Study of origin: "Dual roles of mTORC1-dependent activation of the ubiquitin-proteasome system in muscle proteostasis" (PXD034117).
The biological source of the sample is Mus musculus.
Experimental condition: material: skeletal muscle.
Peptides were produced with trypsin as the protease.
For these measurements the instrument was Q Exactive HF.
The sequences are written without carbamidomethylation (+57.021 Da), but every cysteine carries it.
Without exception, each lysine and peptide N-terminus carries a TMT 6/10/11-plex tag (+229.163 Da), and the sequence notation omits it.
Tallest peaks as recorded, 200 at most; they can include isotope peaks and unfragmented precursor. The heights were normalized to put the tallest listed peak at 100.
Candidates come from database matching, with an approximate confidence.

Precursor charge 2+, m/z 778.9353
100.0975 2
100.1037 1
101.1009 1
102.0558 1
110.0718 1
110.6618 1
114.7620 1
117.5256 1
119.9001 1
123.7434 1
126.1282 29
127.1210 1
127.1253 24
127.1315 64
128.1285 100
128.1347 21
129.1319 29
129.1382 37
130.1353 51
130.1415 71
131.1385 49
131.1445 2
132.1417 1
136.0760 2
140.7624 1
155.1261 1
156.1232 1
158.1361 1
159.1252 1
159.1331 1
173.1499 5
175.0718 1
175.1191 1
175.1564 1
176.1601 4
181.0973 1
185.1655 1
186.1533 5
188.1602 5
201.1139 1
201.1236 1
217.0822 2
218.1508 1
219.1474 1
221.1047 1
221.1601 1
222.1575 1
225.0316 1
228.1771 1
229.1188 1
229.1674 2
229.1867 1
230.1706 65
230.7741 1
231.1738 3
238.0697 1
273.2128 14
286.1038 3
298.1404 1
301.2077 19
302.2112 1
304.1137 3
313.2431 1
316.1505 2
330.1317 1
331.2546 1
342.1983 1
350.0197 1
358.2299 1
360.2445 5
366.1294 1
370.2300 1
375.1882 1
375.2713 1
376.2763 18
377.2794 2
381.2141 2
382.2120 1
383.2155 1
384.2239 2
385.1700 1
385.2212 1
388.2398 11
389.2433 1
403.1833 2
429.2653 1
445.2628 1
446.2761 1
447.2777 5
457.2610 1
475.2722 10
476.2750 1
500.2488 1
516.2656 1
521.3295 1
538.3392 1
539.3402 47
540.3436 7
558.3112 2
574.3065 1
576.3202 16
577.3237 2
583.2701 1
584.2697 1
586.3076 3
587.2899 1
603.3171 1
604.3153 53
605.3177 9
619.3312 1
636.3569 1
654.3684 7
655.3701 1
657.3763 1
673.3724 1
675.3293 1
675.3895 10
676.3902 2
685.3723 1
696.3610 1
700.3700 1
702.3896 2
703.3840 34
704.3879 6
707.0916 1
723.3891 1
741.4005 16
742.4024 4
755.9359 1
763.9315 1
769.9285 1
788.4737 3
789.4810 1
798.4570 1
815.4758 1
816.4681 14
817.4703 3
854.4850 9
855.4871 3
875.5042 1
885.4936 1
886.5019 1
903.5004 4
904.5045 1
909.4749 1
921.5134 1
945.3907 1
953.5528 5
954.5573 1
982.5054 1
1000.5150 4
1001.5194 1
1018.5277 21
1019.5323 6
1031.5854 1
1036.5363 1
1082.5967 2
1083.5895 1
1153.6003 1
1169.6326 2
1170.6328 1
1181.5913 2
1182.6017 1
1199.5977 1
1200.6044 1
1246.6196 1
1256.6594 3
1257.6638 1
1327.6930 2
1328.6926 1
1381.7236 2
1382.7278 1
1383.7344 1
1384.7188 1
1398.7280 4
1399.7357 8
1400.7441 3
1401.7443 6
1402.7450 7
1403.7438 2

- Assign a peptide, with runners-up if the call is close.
  ASSEVISDYK - 0.99

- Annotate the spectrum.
  376.2763	y1
539.3402	y2
654.3684	y3
741.4005	y4
854.4850	y5
953.5528	y6
1082.5967	y7
1169.6326	y8
1256.6594	y9
301.2077	b1
388.2398	b2
475.2722	b3
604.3153	b4
703.3840	b5
816.4681	b6
903.5004	b7
1018.5277	b8
1181.5913	b9
521.3295	y2-H2O
636.3569	y3-H2O
723.3891	y4-H2O
370.2300	b2-H2O
457.2610	b3-H2O
586.3076	b4-H2O
685.3723	b5-H2O
798.4570	b6-H2O
885.4936	b7-H2O
1000.5150	b8-H2O
273.2128	a1
360.2445	a2
447.2777	a3
576.3202	a4
675.3895	a5
788.4737	a6
875.5042	a7
1153.6003	a9
769.9285	precursor-H2O^2
175.0718	internal-SS
201.1236	internal-IS
217.0822	internal-SE
229.1188	internal-EV
286.1038	internal-SSE-H2O
298.1404	internal-SEV-H2O
304.1137	internal-SSE
316.1505	internal-SEV
366.1294	internal-SDY
403.1833	internal-SSEV
102.0558	immonium E
136.0760	immonium Y
230.1706	tag ion
126.1282	reporter ion
127.1210	reporter ion
127.1253	reporter ion
127.1315	reporter ion
128.1285	reporter ion
128.1347	reporter ion
129.1319	reporter ion
129.1382	reporter ion
130.1353	reporter ion
130.1415	reporter ion
131.1385	reporter ion
131.1445	reporter ion
132.1417	reporter ion+i
231.1738	tag ion+i
302.2112	b1+i
377.2794	y1+i
389.2433	b2+i
476.2750	b3+i
540.3436	y2+i
577.3237	a4+i
605.3177	b4+i
655.3701	y3+i
676.3902	a5+i
704.3879	b5+i
742.4024	y4+i
789.4810	a6+i
817.4703	b6+i
855.4871	y5+i
886.5019	b7-H2O+i
904.5045	b7+i
954.5573	y6+i
1001.5194	b8-H2O+i
1019.5323	b8+i
1170.6328	y8+i
1182.6017	b9+i
1257.6638	y9+i

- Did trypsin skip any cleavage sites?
  No site was missed.

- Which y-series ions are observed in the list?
  y1, y2, y3, y4, y5, y6, y7, y8 and y9.

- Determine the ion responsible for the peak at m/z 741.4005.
  The ion at m/z 741.4005 is y4, corresponding to the last 4 residues (SDYK), charge 1+.

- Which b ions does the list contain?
  b1, b2, b3, b4, b5, b6, b7, b8 and b9.